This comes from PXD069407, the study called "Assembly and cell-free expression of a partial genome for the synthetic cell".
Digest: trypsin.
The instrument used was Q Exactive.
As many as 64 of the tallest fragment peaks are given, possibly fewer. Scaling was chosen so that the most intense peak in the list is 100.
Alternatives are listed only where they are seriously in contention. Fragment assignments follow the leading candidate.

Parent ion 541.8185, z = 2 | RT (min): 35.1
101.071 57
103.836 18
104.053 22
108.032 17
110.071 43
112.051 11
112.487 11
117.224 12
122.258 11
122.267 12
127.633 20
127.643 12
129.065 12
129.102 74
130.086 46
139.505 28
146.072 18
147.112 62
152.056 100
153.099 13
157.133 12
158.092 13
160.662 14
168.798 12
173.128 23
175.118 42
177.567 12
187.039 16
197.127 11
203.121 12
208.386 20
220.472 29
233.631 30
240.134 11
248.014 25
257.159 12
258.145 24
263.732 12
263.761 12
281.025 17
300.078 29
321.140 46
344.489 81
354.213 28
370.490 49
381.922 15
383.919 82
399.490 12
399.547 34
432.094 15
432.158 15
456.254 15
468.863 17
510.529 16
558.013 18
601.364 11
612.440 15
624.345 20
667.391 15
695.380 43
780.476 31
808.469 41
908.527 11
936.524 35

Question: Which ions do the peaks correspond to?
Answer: 147.112 -> y1 +K, 456.254 -> b4, 624.345 -> b6 +PA, 695.380 -> b7 +A, 808.469 -> b8 +I, 936.524 -> b9 +Q, 129.102 -> y1-H2O, 130.086 -> y1-NH3, 257.159 -> y2-H2O, 258.145 -> y2-NH3, 667.391 -> a7, 908.527 -> a9, 101.071 -> Q immonium

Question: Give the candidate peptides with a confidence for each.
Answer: AREVPAAIQK
ID confidence: 99%

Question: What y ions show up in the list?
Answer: y1.